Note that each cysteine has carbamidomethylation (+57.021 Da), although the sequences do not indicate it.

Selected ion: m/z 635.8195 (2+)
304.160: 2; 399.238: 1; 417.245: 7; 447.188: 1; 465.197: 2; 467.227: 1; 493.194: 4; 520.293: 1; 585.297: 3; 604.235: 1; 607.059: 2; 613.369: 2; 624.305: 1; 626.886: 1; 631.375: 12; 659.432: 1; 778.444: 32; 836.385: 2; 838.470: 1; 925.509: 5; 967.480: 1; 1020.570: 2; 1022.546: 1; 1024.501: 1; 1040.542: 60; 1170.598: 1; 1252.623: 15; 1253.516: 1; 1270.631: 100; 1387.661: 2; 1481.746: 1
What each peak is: 304.160 (y2), 399.238 (y3-H2O), 417.245 (y3), 465.197 (a4), 493.194 (b4), 585.297 (y8²⁺), 613.369 (y4-H2O), 624.305 (internal DFFK[hydroxyisobutyryl]), 631.375 (y4), 778.444 (y5), 836.385 (b6-H2O), 925.509 (y6), 967.480 (b7), 1022.546 (y7-H2O), 1040.542 (y7), 1270.631 (prec)
Candidates:
- TEDFFK[hydroxyisobutyryl]LER, probability 90%
Bond coverage: 7 of 8
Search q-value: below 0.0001
Precursor neutral mass: 1269.624 Da
Residues whose order the peaks leave open: E8-R9

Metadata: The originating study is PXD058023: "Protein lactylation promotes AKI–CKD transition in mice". Derived from Mus musculus. Recorded for this sample: material: kidney. Proteins were subjected to digestion with trypsin. Spectra were acquired on timsTOF Pro. Fragment peaks have been charge-reduced to 1+ wherever their charge could be determined.